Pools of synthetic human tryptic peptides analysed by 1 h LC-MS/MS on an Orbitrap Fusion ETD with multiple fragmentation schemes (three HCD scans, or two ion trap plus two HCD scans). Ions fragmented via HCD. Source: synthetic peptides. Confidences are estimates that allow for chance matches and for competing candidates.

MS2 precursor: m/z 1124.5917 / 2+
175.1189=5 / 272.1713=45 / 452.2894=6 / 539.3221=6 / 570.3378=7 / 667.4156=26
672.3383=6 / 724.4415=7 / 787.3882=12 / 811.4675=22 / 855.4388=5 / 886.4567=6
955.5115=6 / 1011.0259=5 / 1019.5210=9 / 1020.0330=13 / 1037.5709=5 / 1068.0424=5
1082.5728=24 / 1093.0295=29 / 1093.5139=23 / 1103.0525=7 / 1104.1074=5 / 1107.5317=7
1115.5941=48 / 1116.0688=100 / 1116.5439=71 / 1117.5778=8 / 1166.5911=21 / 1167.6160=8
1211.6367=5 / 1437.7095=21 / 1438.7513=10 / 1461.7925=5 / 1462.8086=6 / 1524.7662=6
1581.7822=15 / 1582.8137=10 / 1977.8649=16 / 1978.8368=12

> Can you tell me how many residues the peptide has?
The peptide has 21 residues.

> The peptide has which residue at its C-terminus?
It is arginine (R).

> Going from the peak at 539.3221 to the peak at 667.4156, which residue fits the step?
The difference is 128.0935, which corresponds to lysine (K), residue mass 128.0950.

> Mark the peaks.
175.1189 y1+, 452.2894 b4+, 539.3221 b5+, 570.3378 y5+, 667.4156 b6+, 724.4415 b7+, 787.3882 y7+, 811.4675 b8+, 855.4388 y16++, 886.4567 y8+, 955.5115 y18++, 1011.0259 y19-NH3++, 1019.5210 y19++, 1037.5709 b10+, 1068.0424 y20++, 1082.5728 y10+, 1115.5941 precursor-H2O++, 1116.0688 precursor-NH3++, 1166.5911 b11+, 1211.6367 y11+, 1437.7095 y13+, 1461.7925 b14+, 1524.7662 y14+, 1581.7822 y15+

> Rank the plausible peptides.
LPQLSKGSPEEPVVGC(cam)PLGQR 0.99

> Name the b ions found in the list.
b4, b5, b6, b7, b8, b10, b11 and b14.

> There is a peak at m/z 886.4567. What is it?
The peak at m/z 886.4567 is the ion y8+, which here means the last 8 residues (VGCPLGQR), charge 1+.

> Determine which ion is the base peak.
m/z 1116.0688: precursor-NH3++, the whole peptide after loss of ammonia.

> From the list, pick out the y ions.
y1, y5, y7, y8, y10, y11, y13, y14, y15, y16, y18, y19 and y20.